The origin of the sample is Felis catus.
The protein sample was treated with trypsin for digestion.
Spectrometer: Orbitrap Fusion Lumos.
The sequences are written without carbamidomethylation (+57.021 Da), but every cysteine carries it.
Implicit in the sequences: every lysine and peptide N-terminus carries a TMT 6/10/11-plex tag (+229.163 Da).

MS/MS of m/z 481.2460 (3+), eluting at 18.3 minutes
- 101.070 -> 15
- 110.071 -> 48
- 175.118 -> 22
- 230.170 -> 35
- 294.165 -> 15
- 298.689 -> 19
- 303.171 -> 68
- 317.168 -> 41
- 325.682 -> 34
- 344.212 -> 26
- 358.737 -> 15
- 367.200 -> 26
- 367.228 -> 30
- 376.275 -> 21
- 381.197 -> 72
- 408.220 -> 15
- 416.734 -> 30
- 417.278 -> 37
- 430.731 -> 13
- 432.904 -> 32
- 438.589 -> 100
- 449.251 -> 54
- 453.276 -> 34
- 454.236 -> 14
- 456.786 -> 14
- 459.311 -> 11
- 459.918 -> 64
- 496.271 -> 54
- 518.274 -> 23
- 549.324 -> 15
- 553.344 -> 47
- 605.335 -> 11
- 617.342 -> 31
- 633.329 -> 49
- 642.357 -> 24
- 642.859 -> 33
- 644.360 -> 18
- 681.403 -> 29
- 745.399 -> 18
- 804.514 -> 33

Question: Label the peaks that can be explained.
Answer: 101.070: Imm-Q; 110.071: Imm-H; 175.118: y1; 230.170: intact tag; 317.168: b3^2+; 367.228: b1; 381.197: b4^2+; 430.731: b5^2+; 496.271: b2; 518.274: y4-64; 605.335: a3; 617.342: y5-64; 633.329: b3; 745.399: y6-64

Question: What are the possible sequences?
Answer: HEHQVM(ox)LM(ox)R (99%)